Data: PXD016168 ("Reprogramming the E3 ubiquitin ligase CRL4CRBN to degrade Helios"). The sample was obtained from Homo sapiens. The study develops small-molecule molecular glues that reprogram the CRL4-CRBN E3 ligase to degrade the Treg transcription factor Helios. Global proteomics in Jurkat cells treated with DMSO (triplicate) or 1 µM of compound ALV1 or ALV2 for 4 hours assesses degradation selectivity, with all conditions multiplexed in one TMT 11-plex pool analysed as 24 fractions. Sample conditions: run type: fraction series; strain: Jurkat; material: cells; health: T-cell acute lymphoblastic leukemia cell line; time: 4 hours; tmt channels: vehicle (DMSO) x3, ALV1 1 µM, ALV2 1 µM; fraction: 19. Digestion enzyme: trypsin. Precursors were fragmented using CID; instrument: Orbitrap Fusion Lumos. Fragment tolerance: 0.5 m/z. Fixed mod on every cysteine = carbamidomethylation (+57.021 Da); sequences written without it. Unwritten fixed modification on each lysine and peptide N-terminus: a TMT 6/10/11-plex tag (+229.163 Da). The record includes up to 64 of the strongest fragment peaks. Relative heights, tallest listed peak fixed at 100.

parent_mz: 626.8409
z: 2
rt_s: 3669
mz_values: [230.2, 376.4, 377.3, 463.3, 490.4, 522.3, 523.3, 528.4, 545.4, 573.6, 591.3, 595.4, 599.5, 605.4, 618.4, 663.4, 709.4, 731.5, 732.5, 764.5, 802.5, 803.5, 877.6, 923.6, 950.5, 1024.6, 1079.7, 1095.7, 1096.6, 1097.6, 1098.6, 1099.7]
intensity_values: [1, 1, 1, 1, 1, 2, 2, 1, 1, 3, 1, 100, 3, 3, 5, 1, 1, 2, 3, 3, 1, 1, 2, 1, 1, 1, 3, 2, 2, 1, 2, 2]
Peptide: TTIGEAFER
Estimated confidence: 90%
Close rivals: none in contention
Elemental formula: C52[13C]4H90N13[15N]O18
Mass error: +0.8 ppm
Share of listed intensity explained: 0%
Backbone bonds with an ion: 0 of 8
Organism: Homo sapiens
Observed mass: 1251.667 Da
Stretches of unproven order: T1-R9
Peak assignments: none